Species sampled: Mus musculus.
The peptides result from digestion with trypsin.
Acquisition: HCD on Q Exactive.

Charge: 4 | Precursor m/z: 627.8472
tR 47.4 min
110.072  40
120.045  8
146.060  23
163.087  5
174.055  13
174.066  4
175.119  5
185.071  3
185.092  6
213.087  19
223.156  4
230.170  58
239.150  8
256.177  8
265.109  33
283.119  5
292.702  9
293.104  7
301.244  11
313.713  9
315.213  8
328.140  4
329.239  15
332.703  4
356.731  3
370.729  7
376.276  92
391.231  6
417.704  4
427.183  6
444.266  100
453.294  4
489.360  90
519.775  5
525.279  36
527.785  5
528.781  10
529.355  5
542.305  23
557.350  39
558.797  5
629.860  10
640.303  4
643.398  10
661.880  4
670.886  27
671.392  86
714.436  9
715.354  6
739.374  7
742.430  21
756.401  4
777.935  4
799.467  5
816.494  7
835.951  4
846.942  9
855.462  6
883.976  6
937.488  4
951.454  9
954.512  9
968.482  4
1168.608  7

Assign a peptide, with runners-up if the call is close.
(+229.16)-VDINAPDVDVRGPDW(+3.99)HLK(+229.16)
Probability correct: 90%

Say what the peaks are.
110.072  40 [immonium H]
120.045  8 [n/a]
146.060  23 [n/a]
163.087  5 [n/a]
174.055  13 [n/a]
174.066  4 [n/a]
175.119  5 [n/a]
185.071  3 [n/a]
185.092  6 [internal PD-CO]
213.087  19 [internal PD]
223.156  4 [n/a]
230.170  58 [intact tag]
239.150  8 [n/a]
256.177  8 [internal VR]
265.109  33 [n/a]
283.119  5 [n/a]
292.702  9 [n/a]
293.104  7 [n/a]
301.244  11 [a1]
313.713  9 [y3²⁺]
315.213  8 [n/a]
328.140  4 [internal W(+3.99)H]
329.239  15 [b1]
332.703  4 [n/a]
356.731  3 [n/a]
370.729  7 [n/a]
376.276  92 [y1]
391.231  6 [n/a]
417.704  4 [n/a]
427.183  6 [internal PDVD]
444.266  100 [b2]
453.294  4 [n/a]
489.360  90 [y2]
519.775  5 [n/a]
525.279  36 [n/a]
527.785  5 [n/a]
528.781  10 [n/a]
529.355  5 [a3]
542.305  23 [n/a]
557.350  39 [b3]
558.797  5 [n/a]
629.860  10 [n/a]
640.303  4 [n/a]
643.398  10 [a4]
661.880  4 [y9-H2O²⁺]
670.886  27 [y9²⁺]
671.392  86 [b4]
714.436  9 [a5]
715.354  6 [n/a]
739.374  7 [n/a]
742.430  21 [b5]
756.401  4 [n/a]
777.935  4 [y11²⁺]
799.467  5 [y4-NH3]
816.494  7 [y4]
835.951  4 [n/a]
846.942  9 [b14²⁺]
855.462  6 [n/a]
883.976  6 [y13²⁺]
937.488  4 [b7-NH3]
951.454  9 [n/a]
954.512  9 [b7]
968.482  4 [n/a]
1168.608  7 [b9]

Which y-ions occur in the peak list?
y1, y2, y3, y4, y9, y11 and y13.

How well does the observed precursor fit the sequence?
The theoretical m/z is 627.8457, which gives an error of +2.3 ppm.